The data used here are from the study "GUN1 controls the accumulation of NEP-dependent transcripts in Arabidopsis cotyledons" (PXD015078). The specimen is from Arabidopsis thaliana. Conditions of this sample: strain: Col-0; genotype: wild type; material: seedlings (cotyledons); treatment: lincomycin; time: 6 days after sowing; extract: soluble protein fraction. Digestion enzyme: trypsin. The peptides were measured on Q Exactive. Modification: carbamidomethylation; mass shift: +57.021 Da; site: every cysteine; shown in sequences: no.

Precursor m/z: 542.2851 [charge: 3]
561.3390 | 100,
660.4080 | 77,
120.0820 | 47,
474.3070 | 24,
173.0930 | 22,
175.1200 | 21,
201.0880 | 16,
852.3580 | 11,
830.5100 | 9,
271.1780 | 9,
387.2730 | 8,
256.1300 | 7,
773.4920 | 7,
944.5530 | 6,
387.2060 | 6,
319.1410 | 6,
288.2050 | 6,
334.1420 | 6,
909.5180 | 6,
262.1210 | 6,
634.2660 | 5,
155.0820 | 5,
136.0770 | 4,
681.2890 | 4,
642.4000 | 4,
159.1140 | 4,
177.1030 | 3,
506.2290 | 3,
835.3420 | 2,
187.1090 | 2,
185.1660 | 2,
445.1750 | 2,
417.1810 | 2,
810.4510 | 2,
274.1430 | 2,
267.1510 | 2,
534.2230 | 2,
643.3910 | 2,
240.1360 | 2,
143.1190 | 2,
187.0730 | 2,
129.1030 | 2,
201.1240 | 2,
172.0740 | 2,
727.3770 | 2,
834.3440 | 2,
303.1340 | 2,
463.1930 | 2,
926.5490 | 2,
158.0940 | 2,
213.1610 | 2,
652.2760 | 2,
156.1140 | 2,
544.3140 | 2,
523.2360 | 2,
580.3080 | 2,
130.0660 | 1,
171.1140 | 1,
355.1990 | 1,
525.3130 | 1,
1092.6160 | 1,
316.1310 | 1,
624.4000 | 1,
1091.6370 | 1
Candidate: AEEGFFNGLVSSVIR, probability 99%
Modified residues: none; Chemical formula: C73H113N19O23; Precursor mass error: +4.8 ppm; Explained intensity: 86%; Bonds covered: 11 of 14; Neutral mass: 1623.833 Da
Fragment matches: 120.0820 is Imm-F, 143.1190 is internal-GL-CO, 158.0940 is y1-NH3, 159.1140 is internal-VS-CO, 171.1140 is internal-GL, 172.0740 is internal-NG, 173.0930 is a2, 175.1200 is y1, 185.1660 is internal-LV-CO, 187.0730 is internal-EG, 187.1090 is internal-VS, 201.0880 is b2, 213.1610 is internal-LV, 256.1300 is internal-VSS-H2O, 262.1210 is internal-FN, 271.1780 is y2-NH3, 274.1430 is internal-VSS, 288.2050 is y2, 316.1310 is internal-EGF-H2O, 319.1410 is internal-FNG, 334.1420 is internal-EGF, 387.2730 is y3, 474.3070 is y4, 506.2290 is a5, 534.2230 is b5, 544.3140 is y5-NH3, 561.3390 is y5, 642.4000 is y6-H2O, 660.4080 is y6, 681.2890 is b6, 773.4920 is y7, 830.5100 is y8, 834.3440 is b8-H2O, 852.3580 is b8, 926.5490 is y9-H2O, 944.5530 is y9, 1091.6370 is y10